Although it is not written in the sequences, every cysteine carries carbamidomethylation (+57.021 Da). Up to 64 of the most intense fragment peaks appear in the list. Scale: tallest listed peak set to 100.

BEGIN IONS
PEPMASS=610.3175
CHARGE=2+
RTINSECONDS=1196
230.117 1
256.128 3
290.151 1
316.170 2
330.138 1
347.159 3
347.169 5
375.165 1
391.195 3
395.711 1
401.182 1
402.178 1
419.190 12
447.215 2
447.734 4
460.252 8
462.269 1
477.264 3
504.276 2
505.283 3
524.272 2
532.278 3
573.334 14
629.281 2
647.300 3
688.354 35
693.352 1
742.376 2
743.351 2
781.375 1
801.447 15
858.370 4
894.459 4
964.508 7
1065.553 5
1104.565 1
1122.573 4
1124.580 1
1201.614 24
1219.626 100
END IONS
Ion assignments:
ion	m/z
b3+	256.128
y2+	290.151
y3-NH3+	330.138
y3+	347.169
a4+	391.195
b4-H2O+	401.182
b4+	419.190
y4+	460.252
y9-H2O++	524.272
b5+	532.278
y5+	573.334
b6-H2O+	629.281
b6+	647.300
y6+	688.354
b7-H2O+	742.376
y7+	801.447
y8+	964.508
y9+	1065.553
y10-H2O+	1104.565
y10+	1122.573
p+	1219.626
Candidates, best first: {"PGTYLDILGDR": "confident"}
Elemental formula: C54H86N14O18
Mass error: -3.3 ppm
Matched intensity: 79%
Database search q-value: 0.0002
Protein match: Hyalurononglucosaminidase (Amuc_0052, B2ULA9)
Species: Akkermansia muciniphila

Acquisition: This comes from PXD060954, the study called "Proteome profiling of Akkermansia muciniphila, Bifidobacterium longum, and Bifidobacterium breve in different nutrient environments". Taxonomy: Akkermansia muciniphila ATCC BAA-835. The sample: strain: ATCC BAA-835; treatment: monoculture; medium: BHI base medium; material: cell pellet; time: 24 h. Enzymatic digestion was performed using trypsin. Spectra from timsTOF Pro.